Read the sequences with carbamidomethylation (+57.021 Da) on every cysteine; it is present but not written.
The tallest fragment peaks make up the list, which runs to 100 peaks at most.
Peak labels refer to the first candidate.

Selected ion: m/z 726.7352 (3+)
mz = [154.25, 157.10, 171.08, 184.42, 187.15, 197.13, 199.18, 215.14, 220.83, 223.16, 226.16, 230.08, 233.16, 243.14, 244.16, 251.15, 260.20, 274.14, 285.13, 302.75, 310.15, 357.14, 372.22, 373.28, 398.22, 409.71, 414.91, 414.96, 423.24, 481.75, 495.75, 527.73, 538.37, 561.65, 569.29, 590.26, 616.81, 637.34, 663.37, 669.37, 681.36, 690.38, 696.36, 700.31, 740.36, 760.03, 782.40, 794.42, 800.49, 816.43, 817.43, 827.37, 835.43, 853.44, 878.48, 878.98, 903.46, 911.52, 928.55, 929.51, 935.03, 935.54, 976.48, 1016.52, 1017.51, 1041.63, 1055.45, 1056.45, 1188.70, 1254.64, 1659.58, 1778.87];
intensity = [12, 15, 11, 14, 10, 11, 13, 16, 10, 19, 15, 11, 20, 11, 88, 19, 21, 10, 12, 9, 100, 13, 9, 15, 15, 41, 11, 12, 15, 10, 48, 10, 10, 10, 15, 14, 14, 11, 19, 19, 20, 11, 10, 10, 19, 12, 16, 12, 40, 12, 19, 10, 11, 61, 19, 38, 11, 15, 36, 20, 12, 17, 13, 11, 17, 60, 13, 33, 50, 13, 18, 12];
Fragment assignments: y3^2 at 187.15, int(LT-18) at 197.13, int(LT) at 215.14, int(HL-28) at 223.16, int(EI) at 243.14, int(HL) at 251.15, y2 at 260.20, int(HF) at 285.13, b3 at 310.15, y3 at 373.28, int(IHF) at 398.22, b4 at 423.24, b9^2 at 495.75, b10^2 at 569.29, y11^2 at 663.37, b12-17^2 at 681.36, b7 at 740.36, b14^2 at 782.40, y7 at 800.49, b8-18 at 835.43, b8 at 853.44, y15^2 at 878.48, y15^2 M+1 at 878.98, b16^2 at 903.46, y8-17 at 911.52, y8 at 928.55, y16^2 at 935.03, y16^2 M+1 at 935.54, y9 at 1041.63, y10 at 1188.70
Rank 1: TAHLTSEIHFLQGQIELLK
Conf.: almost certain, 99%
Alternatives: none
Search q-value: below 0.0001
Measured neutral mass: 2177.184 Da
Order not fixed by the main ion series: T1-H3, T5-E7, G13-Q14, I15-E16, L18-K19

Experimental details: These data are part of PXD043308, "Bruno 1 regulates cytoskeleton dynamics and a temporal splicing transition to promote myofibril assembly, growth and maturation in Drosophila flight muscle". The sample is from Drosophila melanogaster. enzyme=trypsin. The instrument was Q Exactive HF, and the fragmentation method was HCD.